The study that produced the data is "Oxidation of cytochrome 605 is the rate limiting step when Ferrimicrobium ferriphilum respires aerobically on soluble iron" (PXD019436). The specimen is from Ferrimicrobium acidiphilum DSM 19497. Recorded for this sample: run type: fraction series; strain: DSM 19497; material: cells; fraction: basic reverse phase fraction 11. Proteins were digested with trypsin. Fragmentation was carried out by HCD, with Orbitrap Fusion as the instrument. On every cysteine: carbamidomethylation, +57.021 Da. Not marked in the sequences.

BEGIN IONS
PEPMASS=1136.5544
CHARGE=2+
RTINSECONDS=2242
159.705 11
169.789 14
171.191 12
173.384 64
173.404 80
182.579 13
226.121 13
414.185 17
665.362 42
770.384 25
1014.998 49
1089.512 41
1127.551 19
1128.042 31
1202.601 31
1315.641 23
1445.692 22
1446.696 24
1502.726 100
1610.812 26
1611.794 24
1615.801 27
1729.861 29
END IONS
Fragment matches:
- 226.121: b2-H2O
- 770.384: b7
- 1014.998: y19++
- 1089.512: y10
- 1127.551: prec-H2O++
- 1128.042: prec-NH3++
- 1202.601: y11
- 1445.692: y13
- 1446.696: y13 iso1
- 1502.726: y14
- 1615.801: y15
- 1729.861: y16
Possible peptides:
  KDPMANIGGWLATNDEALAER, probability 0.90
Modifications: none | Elemental formula: C97H154N28O33S | Share of listed intensity explained: 56% | Cleavages seen: 7 of 20 | Source protein: Tyrosine phenol-lyase (tpl, A0A0D8FQH8) | Organism: Ferrimicrobium acidiphilum | Residues whose order the peaks leave open: K1-D2, P3-A5, G9-W10, A12-R21